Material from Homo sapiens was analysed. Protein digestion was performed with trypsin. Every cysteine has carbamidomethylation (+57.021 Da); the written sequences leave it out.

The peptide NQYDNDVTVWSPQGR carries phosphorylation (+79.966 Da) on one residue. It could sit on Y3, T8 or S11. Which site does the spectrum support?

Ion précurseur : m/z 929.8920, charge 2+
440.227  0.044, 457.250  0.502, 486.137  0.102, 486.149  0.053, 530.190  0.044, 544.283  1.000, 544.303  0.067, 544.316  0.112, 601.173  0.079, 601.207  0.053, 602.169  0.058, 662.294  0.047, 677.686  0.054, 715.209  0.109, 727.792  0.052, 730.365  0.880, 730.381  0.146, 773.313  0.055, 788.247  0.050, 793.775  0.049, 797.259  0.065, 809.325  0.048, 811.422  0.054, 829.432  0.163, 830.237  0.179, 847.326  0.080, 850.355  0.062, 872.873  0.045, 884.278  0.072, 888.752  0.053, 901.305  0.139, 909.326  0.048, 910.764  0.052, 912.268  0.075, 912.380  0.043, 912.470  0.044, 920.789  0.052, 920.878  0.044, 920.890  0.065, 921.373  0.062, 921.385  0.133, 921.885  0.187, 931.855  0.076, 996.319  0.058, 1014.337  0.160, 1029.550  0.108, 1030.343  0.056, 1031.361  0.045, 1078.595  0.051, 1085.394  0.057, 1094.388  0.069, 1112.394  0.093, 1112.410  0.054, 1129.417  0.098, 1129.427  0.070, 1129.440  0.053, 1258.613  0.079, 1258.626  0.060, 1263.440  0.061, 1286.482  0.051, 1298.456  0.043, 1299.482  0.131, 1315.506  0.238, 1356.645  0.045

Judged by b5 at 715.209, b6 at 830.237 and y9 at 1029.550, the fit is to Y3 and not to T8. The modification must be on Y3, not on S11, to fit y5 at 544.283, y6 at 730.365 and b10 at 1315.506. It is on Y3, making the peptide NQY(ph)DNDVTVWSPQGR.

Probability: 99%
Assigned peaks:
- 457.250: y4
- 544.283: y5
- 730.365: y6
- 829.432: y7
- 1029.550: y9
- 1258.613: y11
- 872.873: y14 2+
- 486.137: b3
- 601.173: b4
- 715.209: b5
- 830.237: b6
- 1030.343: b8
- 1129.417: b9
- 1315.506: b10
- 440.227: y4-NH3
- 811.422: y7-H2O
- 912.470: y8-H2O
- 1356.645: y12-NH3
- 912.268: b7-NH3
- 1112.394: b9-NH3
- 1298.456: b10-NH3
- 920.890: prec-H2O 2+
- 921.373: prec-NH3 2+
- 921.385: prec-H2O 2+ M+1
- 921.885: prec-H2O 2+ M+2